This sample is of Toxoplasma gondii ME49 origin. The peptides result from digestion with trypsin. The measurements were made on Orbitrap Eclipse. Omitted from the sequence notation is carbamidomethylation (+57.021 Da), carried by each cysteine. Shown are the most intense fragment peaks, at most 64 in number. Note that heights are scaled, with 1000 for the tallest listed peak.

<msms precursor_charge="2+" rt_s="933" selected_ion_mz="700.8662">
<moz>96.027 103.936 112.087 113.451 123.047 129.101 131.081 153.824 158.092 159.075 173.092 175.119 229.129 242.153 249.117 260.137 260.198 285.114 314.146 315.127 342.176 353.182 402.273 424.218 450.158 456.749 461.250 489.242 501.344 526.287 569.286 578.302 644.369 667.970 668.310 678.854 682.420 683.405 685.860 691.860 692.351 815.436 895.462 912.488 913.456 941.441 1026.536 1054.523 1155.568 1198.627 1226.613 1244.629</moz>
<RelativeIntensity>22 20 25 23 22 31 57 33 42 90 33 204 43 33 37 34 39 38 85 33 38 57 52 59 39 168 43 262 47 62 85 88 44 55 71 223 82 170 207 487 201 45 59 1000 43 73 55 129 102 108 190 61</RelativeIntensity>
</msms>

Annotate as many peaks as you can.
112.087: R-NH3 immonium
131.081: a2
158.092: y1-NH3
159.075: b2
173.092: int(TA)
175.119: y1
229.129: y2-NH3
315.127: b4-H2O
456.749: y10^2+
489.242: b5
526.287: y11-NH3^2+
569.286: b13-H2O^2+
644.369: y6
691.860: precursor-H2O^2+
692.351: precursor-NH3^2+
815.436: y9
895.462: y10-NH3
912.488: y10
941.441: b11
1026.536: a12
1054.523: b12
1155.568: b13
1226.613: b14

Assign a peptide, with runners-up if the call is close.
- SASSRPGGGPSLTAR: high

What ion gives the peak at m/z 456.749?
The peak at m/z 456.749 is assigned to y10^2+, which represents the last 10 residues (PGGGPSLTAR), charge 2+.

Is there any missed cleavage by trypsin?
Zero missed sites.

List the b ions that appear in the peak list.
b2, b5, b11, b12, b13 and b14.

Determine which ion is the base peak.
The identity of the m/z 912.488 peak is y10: the last 10 residues (PGGGPSLTAR), charge 1+.